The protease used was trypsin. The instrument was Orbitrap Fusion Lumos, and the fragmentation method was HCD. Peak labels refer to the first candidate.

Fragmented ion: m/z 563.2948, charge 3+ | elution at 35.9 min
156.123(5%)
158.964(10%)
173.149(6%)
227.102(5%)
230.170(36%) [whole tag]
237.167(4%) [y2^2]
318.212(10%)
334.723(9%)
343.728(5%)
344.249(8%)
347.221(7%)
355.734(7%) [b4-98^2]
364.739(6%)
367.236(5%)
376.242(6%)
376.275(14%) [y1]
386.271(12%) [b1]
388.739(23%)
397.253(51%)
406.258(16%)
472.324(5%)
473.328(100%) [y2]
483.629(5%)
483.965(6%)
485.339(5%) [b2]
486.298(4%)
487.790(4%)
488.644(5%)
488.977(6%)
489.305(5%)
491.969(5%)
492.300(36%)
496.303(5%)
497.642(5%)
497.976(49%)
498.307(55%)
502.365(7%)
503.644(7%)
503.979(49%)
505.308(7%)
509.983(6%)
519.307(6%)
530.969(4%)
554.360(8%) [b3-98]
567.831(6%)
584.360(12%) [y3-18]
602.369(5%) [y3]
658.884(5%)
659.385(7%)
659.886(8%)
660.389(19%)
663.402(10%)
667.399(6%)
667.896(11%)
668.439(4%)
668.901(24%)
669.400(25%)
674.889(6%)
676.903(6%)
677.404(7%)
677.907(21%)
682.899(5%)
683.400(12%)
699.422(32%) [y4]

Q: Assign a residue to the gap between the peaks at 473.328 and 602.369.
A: For a gap of 129.041, the match is glutamate (E), with residue mass 129.043.

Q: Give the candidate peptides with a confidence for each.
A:
- [+229.1629]-RVS[+79.9663]RT[+79.9663]PEPK[+229.1629]: near certain, 99%

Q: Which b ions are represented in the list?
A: b1 and b2.

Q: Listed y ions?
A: y1, y2, y3 and y4.

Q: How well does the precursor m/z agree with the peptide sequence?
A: The calculated value is m/z 563.2948, and the resulting error is 0.0 ppm.

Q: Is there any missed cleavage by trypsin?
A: Yes; the enzyme missed 2, after R1 and R4.